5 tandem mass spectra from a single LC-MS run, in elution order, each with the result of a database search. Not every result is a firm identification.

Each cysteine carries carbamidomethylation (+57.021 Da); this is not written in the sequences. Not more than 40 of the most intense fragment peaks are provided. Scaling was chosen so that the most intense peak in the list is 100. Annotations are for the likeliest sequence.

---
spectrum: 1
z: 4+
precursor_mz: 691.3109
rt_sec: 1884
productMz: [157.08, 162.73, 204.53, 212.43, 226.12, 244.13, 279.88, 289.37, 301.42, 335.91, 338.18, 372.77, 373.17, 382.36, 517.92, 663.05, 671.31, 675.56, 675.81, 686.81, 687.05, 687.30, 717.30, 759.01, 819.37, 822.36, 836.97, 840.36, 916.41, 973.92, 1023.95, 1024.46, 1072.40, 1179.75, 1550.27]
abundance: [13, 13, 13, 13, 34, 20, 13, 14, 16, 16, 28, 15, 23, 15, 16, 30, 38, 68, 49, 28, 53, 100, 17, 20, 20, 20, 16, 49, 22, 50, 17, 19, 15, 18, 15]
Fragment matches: {"338.18": "y(2) +YR", "671.31": "y(5) +FGE", "916.41": "y(15)++", "973.92": "y(16)++ +D", "759.01": "y(19)+++ +TQV", "840.36": "y(21)+++ +ED", "244.13": "b(2) +DK", "373.17": "b(3) +E", "717.30": "b(6) +DTQ", "226.12": "b(2)-H2O", "686.81": "precursor-H2O++++", "687.05": "precursor-NH3++++", "687.30": "precursor-NH3++++ isotope"}
Best hit: DKEDTQVDSEARPM[+15.9949]KDETFGEYR
Probability: 90%
Molecular formula: C114H176N32O46S | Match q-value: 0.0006 | From protein: Neural cell adhesion molecule L1 (L1CAM, P32004) | Measured neutral mass: 2761.214 Da

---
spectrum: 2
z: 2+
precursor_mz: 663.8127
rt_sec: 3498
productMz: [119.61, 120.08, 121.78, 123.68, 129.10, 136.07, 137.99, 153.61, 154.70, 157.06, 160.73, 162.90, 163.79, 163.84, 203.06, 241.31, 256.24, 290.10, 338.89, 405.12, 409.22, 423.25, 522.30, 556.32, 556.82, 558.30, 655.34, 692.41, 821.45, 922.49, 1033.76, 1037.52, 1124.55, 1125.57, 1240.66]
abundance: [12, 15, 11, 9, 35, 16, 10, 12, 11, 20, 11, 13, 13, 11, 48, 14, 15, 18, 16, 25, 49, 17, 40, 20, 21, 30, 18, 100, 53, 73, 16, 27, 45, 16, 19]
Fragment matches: {"409.22": "y(3) +FSR", "522.30": "y(4) +L", "692.41": "y(6) +GL", "821.45": "y(7) +E", "922.49": "y(8) +T", "1037.52": "y(9) +D", "1124.55": "y(10) +S", "203.06": "b(2) +SD", "290.10": "b(3) +S", "405.12": "b(4) +D", "120.08": "imm. F"}
Best hit: SDSDTEGLLFSR
Probability: 99%
Molecular formula: C55H87N15O23 | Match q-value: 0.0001 | From protein: Band 4.1-like protein 1 (EPB41L1, Q9H4G0) | Measured neutral mass: 1325.611 Da

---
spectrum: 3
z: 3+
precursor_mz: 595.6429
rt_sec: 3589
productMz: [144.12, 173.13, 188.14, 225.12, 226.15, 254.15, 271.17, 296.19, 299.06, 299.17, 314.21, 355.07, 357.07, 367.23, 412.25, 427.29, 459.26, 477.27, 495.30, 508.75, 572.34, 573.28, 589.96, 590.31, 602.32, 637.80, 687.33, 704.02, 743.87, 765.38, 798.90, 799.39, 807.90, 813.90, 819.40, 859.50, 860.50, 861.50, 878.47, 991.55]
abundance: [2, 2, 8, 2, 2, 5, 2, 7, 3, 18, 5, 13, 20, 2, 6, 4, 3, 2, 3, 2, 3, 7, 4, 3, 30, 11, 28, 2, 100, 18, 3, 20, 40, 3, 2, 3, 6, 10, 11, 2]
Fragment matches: {"687.33": "y(11)++", "743.87": "y(12)++ +L", "807.90": "y(13)++ +Q", "299.17": "b(3) +GLQ", "412.25": "b(4) +L", "798.90": "y(13)-H2O++", "799.39": "y(13)-NH3++", "271.17": "a(3)", "589.96": "precursor-NH3+++"}
Best hit: GLQLEGELEELRQDR
Probability: 60%
Measured neutral mass: 1783.907 Da
Looks chimeric with: LSILYPATTGR, 2+, precursor 596.34. Ions: b(3) 314.21, b(4) 427.29, y(6) 602.32, y(7) 765.38, y(8) 878.47, y(9) 991.55

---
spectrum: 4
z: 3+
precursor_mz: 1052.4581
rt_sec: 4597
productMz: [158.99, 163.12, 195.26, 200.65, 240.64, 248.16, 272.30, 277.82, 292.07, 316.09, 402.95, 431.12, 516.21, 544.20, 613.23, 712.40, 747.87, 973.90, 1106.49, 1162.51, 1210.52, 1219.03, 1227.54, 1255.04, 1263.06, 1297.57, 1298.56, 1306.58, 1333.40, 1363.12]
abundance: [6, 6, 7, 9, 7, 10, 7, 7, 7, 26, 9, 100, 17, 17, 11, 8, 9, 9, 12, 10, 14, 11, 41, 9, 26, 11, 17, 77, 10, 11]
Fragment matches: {"248.16": "y(2) +TK", "747.87": "y(12)++", "1106.49": "y(18)++", "1227.54": "y(20)++ +NQ", "1263.06": "y(21)++ +A", "1306.58": "y(22)++ +S", "1363.12": "y(23)++ +L", "316.09": "b(3) +[-17.0265]-QGM[+15.9949]", "431.12": "b(4) +D", "544.20": "b(5) +L", "1219.03": "y(20)-NH3++", "1297.57": "y(22)-H2O++", "613.23": "b(6)-H2O", "516.21": "a(5)"}
Best hit: [-17.0265]-QGM[+15.9949]DLSANQDEETDQETFQLEIDRDTK
Probability: 90%
Molecular formula: C128H199N35O56S | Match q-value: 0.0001 | From protein: Fascin (FSCN1, Q16658) | Measured neutral mass: 3154.352 Da

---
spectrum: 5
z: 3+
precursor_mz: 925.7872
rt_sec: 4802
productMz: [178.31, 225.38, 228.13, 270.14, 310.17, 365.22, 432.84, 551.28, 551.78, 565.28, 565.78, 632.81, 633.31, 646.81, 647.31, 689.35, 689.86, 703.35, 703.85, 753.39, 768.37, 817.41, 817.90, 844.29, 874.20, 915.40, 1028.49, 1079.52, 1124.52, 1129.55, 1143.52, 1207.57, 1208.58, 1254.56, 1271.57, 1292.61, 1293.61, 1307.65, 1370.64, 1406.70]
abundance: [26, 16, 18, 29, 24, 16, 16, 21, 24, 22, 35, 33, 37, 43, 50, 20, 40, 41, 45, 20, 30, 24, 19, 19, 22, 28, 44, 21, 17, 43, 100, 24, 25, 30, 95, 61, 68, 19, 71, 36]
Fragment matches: {"310.17": "y(2) +YK", "768.37": "y(6)", "915.40": "y(7) +M[+15.9949]", "1028.49": "y(8) +L", "1143.52": "y(9) +D", "1271.57": "y(10) +Q", "1370.64": "y(11) +V", "270.14": "b(3) +APT", "1129.55": "b(10)", "565.28": "b(10)++", "1292.61": "b(11) +Y", "646.81": "b(11)++", "703.35": "b(12)++ +I", "1079.52": "y(9)-CH4SO", "1207.57": "y(10)-CH4SO", "1254.56": "y(10)-NH3", "365.22": "b(4)-H2O", "228.13": "VQ internal", "647.31": "b(11)++ isotope", "703.85": "b(12)++ isotope", "1208.58": "y(10)-CH4SO isotope", "1293.61": "b(11) isotope"}
Best hit: APTIEQM[+15.9949]KDVYIVQDLM[+15.9949]ETDLYK
Probability: 90%
Molecular formula: C122H195N27O42S2 | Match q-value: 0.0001 | From protein: Mitogen-activated protein kinase 1 (MAPK1, P28482) | Measured neutral mass: 2774.340 Da

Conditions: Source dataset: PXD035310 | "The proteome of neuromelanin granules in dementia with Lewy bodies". The sample was obtained from Homo sapiens. Digest: trypsin. These are HCD spectra acquired on Orbitrap Fusion Lumos.